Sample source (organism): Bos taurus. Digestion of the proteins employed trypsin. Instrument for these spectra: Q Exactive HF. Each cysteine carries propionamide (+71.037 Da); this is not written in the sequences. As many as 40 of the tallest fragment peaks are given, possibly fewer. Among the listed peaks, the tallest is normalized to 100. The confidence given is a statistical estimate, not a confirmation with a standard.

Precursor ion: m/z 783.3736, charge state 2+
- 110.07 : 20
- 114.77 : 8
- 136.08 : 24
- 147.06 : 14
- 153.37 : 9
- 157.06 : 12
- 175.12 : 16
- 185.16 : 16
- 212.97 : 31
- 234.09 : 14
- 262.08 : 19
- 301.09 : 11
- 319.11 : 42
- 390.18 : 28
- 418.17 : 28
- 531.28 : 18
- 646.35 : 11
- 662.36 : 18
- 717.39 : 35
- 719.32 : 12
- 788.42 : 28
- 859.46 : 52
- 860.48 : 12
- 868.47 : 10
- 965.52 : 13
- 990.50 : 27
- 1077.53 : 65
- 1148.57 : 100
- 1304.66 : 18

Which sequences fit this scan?
* CSGVASMAAAAVETAR (99%)

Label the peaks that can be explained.
147.06: a1
175.12: y1
234.09: a2
262.08: b2
301.09: b3-H2O
319.11: b3
390.18: a4
418.17: b4
646.35: y6
717.39: y7
788.42: y8
859.46: y9
990.50: y10
1077.53: y11
1148.57: y12
1304.66: y14

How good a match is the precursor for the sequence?
m/z (calc) = 783.3742; error = -0.7 ppm.

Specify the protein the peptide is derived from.
Nicotinate-nucleotide pyrophosphorylase [carboxylating] (QPRT, Q3T063), residues 111 to 126.

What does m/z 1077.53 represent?
The peak at m/z 1077.53 belongs to y11, i.e. the last 11 residues (SMAAAAVETAR), charge 1+.